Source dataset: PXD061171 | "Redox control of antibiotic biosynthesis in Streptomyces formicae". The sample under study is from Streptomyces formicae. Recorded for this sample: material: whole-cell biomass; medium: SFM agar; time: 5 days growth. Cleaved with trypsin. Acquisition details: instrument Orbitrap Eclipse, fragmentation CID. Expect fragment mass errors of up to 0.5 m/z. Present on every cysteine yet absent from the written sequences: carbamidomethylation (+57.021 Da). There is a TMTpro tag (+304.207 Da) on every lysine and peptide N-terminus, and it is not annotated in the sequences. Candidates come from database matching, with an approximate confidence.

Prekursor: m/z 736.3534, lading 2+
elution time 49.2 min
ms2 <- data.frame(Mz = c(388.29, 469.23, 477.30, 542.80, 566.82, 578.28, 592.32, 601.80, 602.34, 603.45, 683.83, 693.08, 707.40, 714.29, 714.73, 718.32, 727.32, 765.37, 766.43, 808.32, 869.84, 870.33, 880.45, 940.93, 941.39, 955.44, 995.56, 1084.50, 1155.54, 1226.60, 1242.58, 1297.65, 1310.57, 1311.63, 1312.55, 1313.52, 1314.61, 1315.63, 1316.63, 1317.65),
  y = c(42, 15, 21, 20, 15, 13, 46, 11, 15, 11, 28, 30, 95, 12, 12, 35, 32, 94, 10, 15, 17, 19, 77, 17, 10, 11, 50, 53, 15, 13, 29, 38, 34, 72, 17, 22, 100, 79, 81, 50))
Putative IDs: {"GDDDTFEAAAR": "near certain, 99%"}
Mods: only the fixed ones; Elemental formula: C55[13C]7H95N15[15N]2O24; Calculated monoisotopic mass: 1470.6911 Da; Intensity explained: 44%; Bond coverage: 9 of 10; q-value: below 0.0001; Taxon: Streptomyces formicae; Measured neutral mass: 1470.692 Da
Fragment matches: {"388.29": "y4", "477.30": "b2", "592.32": "b3", "707.40": "b4", "727.32": "p-18(2+)", "765.37": "y7", "766.43": "y7 M+1", "808.32": "b5", "880.45": "y8", "955.44": "b6", "995.56": "y9", "1084.50": "b7", "1155.54": "b8", "1226.60": "b9", "1297.65": "b10"}